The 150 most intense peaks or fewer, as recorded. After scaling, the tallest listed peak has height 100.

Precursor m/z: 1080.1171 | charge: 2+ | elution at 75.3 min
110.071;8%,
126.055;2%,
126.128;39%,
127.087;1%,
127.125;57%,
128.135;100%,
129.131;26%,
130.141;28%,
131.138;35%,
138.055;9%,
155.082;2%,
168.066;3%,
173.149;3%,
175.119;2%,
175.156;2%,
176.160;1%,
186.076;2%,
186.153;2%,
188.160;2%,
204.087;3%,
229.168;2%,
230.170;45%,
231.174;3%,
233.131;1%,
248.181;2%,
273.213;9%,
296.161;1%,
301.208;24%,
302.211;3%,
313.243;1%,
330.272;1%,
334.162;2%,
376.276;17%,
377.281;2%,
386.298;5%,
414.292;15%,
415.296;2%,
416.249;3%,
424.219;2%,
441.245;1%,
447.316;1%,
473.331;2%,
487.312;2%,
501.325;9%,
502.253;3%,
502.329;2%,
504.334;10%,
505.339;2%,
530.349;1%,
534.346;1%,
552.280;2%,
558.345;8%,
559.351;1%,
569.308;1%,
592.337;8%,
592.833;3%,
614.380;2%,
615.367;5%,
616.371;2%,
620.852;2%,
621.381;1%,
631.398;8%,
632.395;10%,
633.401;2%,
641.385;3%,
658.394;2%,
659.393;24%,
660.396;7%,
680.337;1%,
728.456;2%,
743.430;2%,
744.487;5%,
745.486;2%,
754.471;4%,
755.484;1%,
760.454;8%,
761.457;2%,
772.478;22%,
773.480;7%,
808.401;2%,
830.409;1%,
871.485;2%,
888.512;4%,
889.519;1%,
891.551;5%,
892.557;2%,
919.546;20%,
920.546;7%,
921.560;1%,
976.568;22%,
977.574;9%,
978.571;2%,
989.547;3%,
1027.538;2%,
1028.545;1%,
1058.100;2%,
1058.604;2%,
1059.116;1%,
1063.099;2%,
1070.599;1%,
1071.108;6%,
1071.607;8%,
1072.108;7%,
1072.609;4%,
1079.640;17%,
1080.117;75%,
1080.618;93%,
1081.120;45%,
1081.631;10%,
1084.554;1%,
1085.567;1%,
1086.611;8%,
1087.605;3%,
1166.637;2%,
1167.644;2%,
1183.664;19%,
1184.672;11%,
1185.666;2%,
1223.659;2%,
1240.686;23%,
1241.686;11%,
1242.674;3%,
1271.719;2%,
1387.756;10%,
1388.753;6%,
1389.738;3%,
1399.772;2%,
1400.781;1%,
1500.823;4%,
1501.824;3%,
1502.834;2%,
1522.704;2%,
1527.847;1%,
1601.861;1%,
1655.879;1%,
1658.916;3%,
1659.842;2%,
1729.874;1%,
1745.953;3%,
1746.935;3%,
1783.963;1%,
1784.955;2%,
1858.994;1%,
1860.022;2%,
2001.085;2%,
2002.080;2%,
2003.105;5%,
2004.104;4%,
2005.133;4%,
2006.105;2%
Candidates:
1. (+229.16)-ALSGTLFGPPTQQQQK(+229.16)	99%
Mods: a TMT 6/10/11-plex tag on the N-terminus and a TMT 6/10/11-plex tag on K16 | Chemical formula: C91[13C]8H161N23[15N]2O28 | Error: +2.1 ppm | Share of listed intensity explained: 88% | Cleavages seen: 14 of 15 | Measured neutral mass: 2158.220 Da
Ion assignments: [(126.128, "reporter"), (127.087, "int(GP-28)"), (127.125, "reporter"), (128.135, "reporter"), (129.131, "reporter"), (130.141, "reporter"), (131.138, "reporter"), (155.082, "int(GP)"), (230.170, "whole tag"), (231.174, "whole tag iso1"), (273.213, "a1"), (296.161, "int(PPT)"), (301.208, "b1"), (302.211, "b1 iso1"), (376.276, "y1"), (377.281, "y1 iso1"), (386.298, "a2"), (414.292, "b2"), (415.296, "b2 iso1"), (424.219, "int(PPTQ)"), (473.331, "a3"), (487.312, "y2-17"), (501.325, "b3"), (502.329, "b3 iso1"), (504.334, "y2"), (505.339, "y2 iso1"), (530.349, "a4"), (552.280, "int(PPTQQ)"), (558.345, "b4"), (559.351, "b4 iso1"), (592.337, "y8(2+)"), (592.833, "y8(2+) iso1"), (614.380, "y3-18"), (615.367, "y3-17"), (616.371, "y3-17 iso1"), (620.852, "y9(2+)"), (631.398, "a5"), (632.395, "y3"), (633.401, "y3 iso1"), (641.385, "b5-18"), (659.393, "b5"), (660.396, "b5 iso1"), (680.337, "int(PPTQQQ)"), (743.430, "y4-17"), (744.487, "a6"), (745.486, "a6 iso1"), (754.471, "b6-18"), (760.454, "y4"), (761.457, "y4 iso1"), (772.478, "b6"), (773.480, "b6 iso1"), (871.485, "y5-17"), (888.512, "y5"), (889.519, "y5 iso1"), (891.551, "a7"), (892.557, "a7 iso1"), (919.546, "b7"), (920.546, "b7 iso1"), (976.568, "b8"), (977.574, "b8 iso1"), (978.571, "b8 iso2"), (1071.108, "prec-18(2+)"), (1071.607, "prec-18(2+) iso1"), (1072.108, "prec-18(2+) iso2"), (1072.609, "prec-18(2+) iso3"), (1080.117, "prec(2+)"), (1080.618, "prec(2+) iso1"), (1081.120, "prec(2+) iso2"), (1081.631, "prec(2+) iso3"), (1086.611, "y7"), (1087.605, "y7 iso1"), (1166.637, "y8-17"), (1167.644, "y8-17 iso1"), (1183.664, "y8"), (1184.672, "y8 iso1"), (1185.666, "y8 iso2"), (1223.659, "y9-17"), (1240.686, "y9"), (1241.686, "y9 iso1"), (1271.719, "b11"), (1387.756, "y10"), (1388.753, "y10 iso1"), (1399.772, "b12"), (1400.781, "b12 iso1"), (1500.823, "y11"), (1501.824, "y11 iso1"), (1502.834, "y11 iso2"), (1527.847, "b13"), (1658.916, "y13"), (1745.953, "y14"), (1783.963, "b15"), (1784.955, "b15 iso1")]

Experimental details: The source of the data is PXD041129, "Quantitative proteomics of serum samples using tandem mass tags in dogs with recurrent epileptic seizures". The origin of the sample is Canis lupus. Conditions of this sample: material: serum. Proteins were digested with trypsin. Analysis was carried out on Q Exactive.